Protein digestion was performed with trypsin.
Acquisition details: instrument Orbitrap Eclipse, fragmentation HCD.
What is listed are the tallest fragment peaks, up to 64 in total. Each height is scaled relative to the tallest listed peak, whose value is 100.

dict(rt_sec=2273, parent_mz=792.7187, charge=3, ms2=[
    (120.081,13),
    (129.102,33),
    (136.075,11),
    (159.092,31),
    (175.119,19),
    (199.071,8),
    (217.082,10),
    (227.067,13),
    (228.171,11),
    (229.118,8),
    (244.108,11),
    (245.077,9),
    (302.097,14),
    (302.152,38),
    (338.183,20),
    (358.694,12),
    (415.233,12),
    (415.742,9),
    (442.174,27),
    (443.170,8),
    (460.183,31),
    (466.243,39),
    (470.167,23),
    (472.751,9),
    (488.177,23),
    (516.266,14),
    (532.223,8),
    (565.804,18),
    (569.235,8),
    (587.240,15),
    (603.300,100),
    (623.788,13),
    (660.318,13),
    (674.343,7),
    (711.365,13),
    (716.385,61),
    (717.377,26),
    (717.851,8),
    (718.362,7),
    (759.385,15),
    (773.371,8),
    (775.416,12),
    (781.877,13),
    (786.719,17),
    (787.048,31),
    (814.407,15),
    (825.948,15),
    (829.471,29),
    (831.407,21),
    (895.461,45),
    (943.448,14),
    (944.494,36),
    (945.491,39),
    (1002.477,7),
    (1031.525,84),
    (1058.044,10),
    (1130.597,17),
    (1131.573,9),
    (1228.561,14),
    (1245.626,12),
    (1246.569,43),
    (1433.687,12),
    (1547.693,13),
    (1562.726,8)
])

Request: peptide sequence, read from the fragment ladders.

A neutral mass of 2375.134 Da follows from the precursor at m/z 792.7187 with charge 3+.

y series from the C-terminal end, starting value H2O + H+ (19.018):
y1 175.119: +156.101 = R
y2 338.183: +163.064 = Y
y3 466.243: +128.060 = Q
y4 603.300: +137.057 = H
y5 716.385: +113.085 = L/I
y6 829.471: +113.086 = L/I
y7 944.494: +115.023 = D
y8 1031.525: +87.031 = S
y9 1130.597: +99.072 = V
y10 1245.626: +115.029 = D
y12 1433.687: +188.061 = maybe G + M, or S + T; order not shown
y13 1562.726: +129.039 = E
MH+ - last y ion: 813.42 = an unread stretch

The b ladder begins at 1.007 (a proton) and is read from the N-terminus:
b2 245.077: +244.070 = maybe D + E, or M(+15.99) + P; order not shown
b3 302.097: +57.020 = G
b4 488.177: +186.080 = W
b5 587.240: +99.063 = V
b7 814.407: +227.167 = maybe K + V; order not shown
b8 943.448: +129.041 = E
b? 1246.569: +303.121 = maybe M(+15.99) + R; order not shown
b? 1547.693: +301.124 = maybe D + W; order not shown

Reading, N- to C-terminus: <gap 244.070>GWV<gap 227.167>E<gap 188.061>DVSDLLHQYR (unresolved stretches are given as masses). Read L as L or I.

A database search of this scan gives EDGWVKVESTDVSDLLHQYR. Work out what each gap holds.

ED accounts for the 244.070 gap (calc. 244.070).
KV accounts for the 227.167 gap (calc. 227.163).
ST accounts for the 188.061 gap (calc. 188.080).
Total: 2375.139 Da calculated, 2375.134 Da from the precursor.

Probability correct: 0.99
Fragment assignments: y1 175.119; y2 338.183; y3 466.243; y4 603.300; y4^2 302.152; y5 716.385; y5^2 358.694; y6 829.471; y6^2 415.233; y7 944.494; y7^2 472.751; y8 1031.525; y8^2 516.266; y9 1130.597; y9^2 565.804; y10 1245.626; y12 1433.687; y13 1562.726; y13^2 781.877; y14^2 831.407; y15^2 895.461; y18^3 711.365; b2 245.077; b3 302.097; b4 488.177; b5 587.240; b7 814.407; b8 943.448; b11 1246.569; b11^2 623.788; b14 1547.693; y13-NH3^2 773.371; y18-NH3^2 1058.044; b2-H2O 227.067; b4-H2O 470.167; b5-H2O 569.235; b11-H2O 1228.561; a2 217.082; a4 460.183; parent-H2O^3 786.719; parent-NH3^3 787.048; internal VK 228.171; internal VE 229.118; internal GW 244.108; imm. Y 136.075; imm. W 159.092; y7 M+1 945.491